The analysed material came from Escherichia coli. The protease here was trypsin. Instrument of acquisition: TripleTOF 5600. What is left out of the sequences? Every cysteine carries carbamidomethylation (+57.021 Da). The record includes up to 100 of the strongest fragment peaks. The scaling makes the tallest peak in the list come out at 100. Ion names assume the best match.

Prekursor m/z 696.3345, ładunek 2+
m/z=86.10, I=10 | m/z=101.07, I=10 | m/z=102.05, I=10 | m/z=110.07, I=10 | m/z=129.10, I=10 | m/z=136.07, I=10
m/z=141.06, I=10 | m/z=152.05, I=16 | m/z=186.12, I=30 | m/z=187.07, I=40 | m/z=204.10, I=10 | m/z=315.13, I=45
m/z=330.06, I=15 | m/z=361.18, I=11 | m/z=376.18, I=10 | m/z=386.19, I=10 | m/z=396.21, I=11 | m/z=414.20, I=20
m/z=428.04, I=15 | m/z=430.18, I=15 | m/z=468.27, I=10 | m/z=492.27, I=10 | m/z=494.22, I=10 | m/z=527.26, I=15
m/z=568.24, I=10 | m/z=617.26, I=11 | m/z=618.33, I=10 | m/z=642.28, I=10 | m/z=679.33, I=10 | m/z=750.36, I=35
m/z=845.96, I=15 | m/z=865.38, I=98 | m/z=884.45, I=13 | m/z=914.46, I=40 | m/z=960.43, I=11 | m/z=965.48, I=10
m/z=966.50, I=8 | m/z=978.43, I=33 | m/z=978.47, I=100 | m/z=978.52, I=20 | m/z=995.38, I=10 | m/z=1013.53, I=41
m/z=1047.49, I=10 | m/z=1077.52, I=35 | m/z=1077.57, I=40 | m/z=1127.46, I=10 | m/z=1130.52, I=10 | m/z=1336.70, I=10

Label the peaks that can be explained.
86.10,immonium L/I
187.07,b2
315.13,b3
361.18,y3
414.20,b4
750.36,y6
865.38,y7
884.45,b8
914.46,y8-CH4SO
960.43,y8-H2O
978.47,y8
1013.53,y9-CH4SO
1077.52,y9

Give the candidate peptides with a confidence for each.
DAQVLDELM[+15.9949]GER, probability 99%

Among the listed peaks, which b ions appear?
b2, b3, b4 and b8.

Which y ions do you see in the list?
y3, y6, y7, y8 and y9.

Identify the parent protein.
Polyribonucleotide nucleotidyltransferase (pnp, Q8X9M3), residues 361 to 372.